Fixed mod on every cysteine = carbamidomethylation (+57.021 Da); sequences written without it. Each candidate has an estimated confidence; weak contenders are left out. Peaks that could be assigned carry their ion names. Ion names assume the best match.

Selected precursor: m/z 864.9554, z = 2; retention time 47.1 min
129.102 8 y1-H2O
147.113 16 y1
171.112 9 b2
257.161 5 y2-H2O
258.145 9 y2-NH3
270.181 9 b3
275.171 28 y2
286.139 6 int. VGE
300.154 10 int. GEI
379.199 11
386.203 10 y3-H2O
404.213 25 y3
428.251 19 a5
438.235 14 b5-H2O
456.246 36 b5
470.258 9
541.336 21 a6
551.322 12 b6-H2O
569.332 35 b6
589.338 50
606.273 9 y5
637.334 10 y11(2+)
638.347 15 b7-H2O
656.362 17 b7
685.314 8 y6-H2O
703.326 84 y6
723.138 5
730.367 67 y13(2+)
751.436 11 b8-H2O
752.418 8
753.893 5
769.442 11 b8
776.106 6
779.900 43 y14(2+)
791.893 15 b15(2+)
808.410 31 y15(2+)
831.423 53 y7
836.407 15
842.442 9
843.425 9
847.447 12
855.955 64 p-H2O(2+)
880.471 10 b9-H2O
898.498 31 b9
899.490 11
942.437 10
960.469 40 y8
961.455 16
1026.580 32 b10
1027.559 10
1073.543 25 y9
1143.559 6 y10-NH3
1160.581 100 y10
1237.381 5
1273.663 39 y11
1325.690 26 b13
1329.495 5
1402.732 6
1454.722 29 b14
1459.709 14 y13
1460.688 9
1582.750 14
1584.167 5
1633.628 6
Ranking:
1) LGVGEISLEKPSDEQK | 0.99
Modifications: none | Chemical formula: C74H125N19O28 | Monoisotopic mass: 1727.8941 Da | Intensity explained: 82% | Cleavages seen: 13 of 15 | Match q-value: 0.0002 | Species: Schizosaccharomyces pombe | Measured neutral mass: 1727.896 Da

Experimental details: Taxon: Schizosaccharomyces pombe. The digest was prepared with trypsin. Mass spectrometer LTQ Orbitrap Elite, fragmentation HCD.